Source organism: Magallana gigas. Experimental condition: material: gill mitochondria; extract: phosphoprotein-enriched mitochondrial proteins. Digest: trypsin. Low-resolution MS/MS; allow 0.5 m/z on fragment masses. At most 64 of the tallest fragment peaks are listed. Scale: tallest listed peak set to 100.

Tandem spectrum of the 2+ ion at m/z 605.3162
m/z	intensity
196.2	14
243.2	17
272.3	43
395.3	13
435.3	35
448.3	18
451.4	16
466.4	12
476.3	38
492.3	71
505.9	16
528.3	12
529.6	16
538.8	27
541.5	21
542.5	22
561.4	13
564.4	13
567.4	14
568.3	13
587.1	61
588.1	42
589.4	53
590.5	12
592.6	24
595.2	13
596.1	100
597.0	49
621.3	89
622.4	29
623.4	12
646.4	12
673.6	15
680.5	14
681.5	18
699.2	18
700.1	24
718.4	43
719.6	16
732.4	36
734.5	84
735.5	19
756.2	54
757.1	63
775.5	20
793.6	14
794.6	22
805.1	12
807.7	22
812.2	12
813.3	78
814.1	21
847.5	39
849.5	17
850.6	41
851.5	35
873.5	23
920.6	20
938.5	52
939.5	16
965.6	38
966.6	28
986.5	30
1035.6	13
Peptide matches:
  AGAYLLEGYPR, probability 99%
Elemental formula: C56H84N14O16
Error: -0.9 ppm
Share of listed intensity explained: 44%
Backbone bonds with an ion: 9 of 10
Order not fixed by the main ion series: A1-G2
Matched peaks:
272.3 y2
435.3 y3
476.3 b5
492.3 y4
505.9 y8²⁺
541.5 y9²⁺
589.4 b6
590.5 b6+i
596.1 precursor-H2O²⁺
621.3 y5
622.4 y5+i
718.4 b7
719.6 b7+i
734.5 y6
735.5 y6+i
775.5 b8
847.5 y7
920.6 b9-H2O
938.5 b9
939.5 b9+i
1035.6 b10